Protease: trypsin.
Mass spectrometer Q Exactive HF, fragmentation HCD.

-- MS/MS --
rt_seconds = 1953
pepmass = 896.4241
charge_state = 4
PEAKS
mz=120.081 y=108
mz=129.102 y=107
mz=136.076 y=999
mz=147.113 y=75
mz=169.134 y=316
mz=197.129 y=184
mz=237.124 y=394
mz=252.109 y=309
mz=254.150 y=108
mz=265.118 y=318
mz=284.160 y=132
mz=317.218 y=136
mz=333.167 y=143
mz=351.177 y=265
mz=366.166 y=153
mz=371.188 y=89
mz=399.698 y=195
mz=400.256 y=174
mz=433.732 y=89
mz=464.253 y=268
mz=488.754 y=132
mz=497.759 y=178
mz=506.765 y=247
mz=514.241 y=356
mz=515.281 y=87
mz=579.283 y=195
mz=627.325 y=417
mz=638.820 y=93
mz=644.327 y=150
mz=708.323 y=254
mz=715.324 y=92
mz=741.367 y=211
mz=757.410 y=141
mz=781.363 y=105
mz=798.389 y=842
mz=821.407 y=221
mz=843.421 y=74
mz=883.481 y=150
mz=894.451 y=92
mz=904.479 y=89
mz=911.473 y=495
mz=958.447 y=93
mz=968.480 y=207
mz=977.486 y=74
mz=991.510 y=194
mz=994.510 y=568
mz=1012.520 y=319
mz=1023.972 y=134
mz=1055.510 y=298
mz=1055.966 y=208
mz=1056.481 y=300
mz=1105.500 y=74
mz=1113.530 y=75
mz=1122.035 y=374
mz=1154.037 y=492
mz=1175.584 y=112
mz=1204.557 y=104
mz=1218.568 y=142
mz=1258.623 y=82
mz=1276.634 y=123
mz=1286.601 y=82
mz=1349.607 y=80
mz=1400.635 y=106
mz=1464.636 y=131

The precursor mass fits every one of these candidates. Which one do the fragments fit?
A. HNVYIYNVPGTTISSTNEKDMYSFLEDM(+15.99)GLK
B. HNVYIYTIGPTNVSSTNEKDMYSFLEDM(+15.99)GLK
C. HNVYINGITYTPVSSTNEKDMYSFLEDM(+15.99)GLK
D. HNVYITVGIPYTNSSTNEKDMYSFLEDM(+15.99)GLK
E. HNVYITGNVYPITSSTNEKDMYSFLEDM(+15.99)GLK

C fits best. The matched b and y ions number 17 for A, 17 for B, 29 for C, 16 for D and 17 for E.

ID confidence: confident
Identified fragments: 147.113 y1 +K, 317.218 y3 +GL, 464.253 y4 +M(+15.99), 579.283 y5 +D, 708.323 y6 +E, 821.407 y7 +L, 968.480 y8 +F, 1055.510 y9 +S, 1218.568 y10 +Y, 1349.607 y11 +M, 1464.636 y12 +D, 1055.966 y18^2, 1105.500 y19^2 +V, 1154.037 y20^2 +P, 1204.557 y21^2 +T, 252.109 b2 +HN, 351.177 b3 +V, 514.241 b4 +Y, 627.325 b5 +I, 741.367 b6 +N, 371.188 b6^2, 798.389 b7 +G, 399.698 b7^2, 911.473 b8 +I, 1012.520 b9 +T, 506.765 b9^2, 1175.584 b10 +Y, 1276.634 b11 +T, 638.820 b11^2, 129.102 y1-H2O, 400.256 y4-CH4SO, 515.281 y5-CH4SO, 644.327 y6-CH4SO, 757.410 y7-CH4SO, 904.479 y8-CH4SO, 991.510 y9-CH4SO, 1400.635 y12-CH4SO, 1023.972 y18-CH4SO^2, 1122.035 y20-CH4SO^2, 333.167 b3-H2O, 781.363 b7-NH3, 894.451 b8-NH3, 994.510 b9-H2O, 497.759 b9-H2O^2, 1258.623 b11-H2O, 883.481 a8, 169.134 internal-PV-CO, 197.129 internal-PV, 237.124 internal-TY-CO, 265.118 internal-TY, 284.160 internal-PVS, 366.166 internal-TYT, 120.081 immonium F, 136.076 immonium Y